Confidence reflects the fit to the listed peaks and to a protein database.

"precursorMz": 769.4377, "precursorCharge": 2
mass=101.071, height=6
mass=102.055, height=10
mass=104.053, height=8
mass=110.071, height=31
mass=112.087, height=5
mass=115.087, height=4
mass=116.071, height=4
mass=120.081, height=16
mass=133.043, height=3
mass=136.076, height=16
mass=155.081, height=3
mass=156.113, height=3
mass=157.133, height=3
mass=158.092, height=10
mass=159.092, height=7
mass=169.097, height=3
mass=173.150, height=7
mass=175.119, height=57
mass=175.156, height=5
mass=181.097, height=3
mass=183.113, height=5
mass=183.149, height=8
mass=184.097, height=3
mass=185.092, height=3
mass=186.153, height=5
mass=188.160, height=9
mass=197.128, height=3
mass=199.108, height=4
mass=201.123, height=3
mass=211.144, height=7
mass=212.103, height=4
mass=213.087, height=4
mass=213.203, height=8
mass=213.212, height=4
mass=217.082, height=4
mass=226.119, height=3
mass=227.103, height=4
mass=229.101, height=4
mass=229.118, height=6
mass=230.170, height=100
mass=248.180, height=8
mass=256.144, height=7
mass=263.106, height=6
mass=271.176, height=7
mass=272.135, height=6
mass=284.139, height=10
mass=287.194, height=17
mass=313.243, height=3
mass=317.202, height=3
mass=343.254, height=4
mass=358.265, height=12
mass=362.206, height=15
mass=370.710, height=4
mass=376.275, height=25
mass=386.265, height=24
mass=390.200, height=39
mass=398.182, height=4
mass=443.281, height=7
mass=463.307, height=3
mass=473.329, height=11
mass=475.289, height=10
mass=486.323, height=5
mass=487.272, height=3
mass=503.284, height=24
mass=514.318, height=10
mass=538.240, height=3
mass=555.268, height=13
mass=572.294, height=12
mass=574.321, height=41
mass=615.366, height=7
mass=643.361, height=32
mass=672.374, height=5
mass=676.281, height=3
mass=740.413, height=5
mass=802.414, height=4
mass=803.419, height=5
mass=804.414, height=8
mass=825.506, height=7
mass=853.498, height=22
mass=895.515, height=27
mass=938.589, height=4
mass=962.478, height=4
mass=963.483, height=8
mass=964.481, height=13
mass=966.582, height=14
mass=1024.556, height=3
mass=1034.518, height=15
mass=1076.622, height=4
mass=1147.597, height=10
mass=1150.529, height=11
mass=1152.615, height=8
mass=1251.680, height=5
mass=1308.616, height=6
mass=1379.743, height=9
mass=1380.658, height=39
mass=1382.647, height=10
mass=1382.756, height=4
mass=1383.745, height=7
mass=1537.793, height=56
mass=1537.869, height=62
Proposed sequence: (tmt)-GVGAEPLLPWNR
Confidence in the match: 99%
Lower-ranked matches: none
Formula: C68[13C]4H113N18[15N]O18; Matched intensity: 43%; Source protein: 5'-3' exoribonuclease 2 (XRN2, Q9H0D6); Protein positions: 884-895; Observed mass: 1536.861 Da; Residues the ladder does not order: P9-N11
Peak annotations:
whole tag 230.170
prec 1537.869
y1 175.119
b5 643.361
y7 895.515
b2 386.265
b7 853.498
b1 287.194
b8 966.582
y4-NH3 555.268
y4 572.294
a2 358.265
y1-NH3 158.092
b4 514.318
imm(E) 102.055
y10 1152.615
b3 443.281
a7 825.506
a5 615.366
imm(W) 159.092
y2-NH3 272.135
a4 486.323
y11 1251.680
imm(R-NH3) 112.087
b6 740.413
a8 938.589
internal-PWN 398.182
y8 1024.556

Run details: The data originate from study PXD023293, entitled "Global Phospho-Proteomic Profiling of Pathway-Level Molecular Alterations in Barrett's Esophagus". Sample source (organism): Homo sapiens. Conditions of this sample: material: esophageal biopsy; multiplexed: Barrett's esophagus, paired adjacent normal and non-Barrett's control biopsies. Digest: trypsin. Spectra were acquired on Q Exactive HF-X. Multiply charged fragments may be listed at their singly charged m/z, since the data were charge-deconvoluted.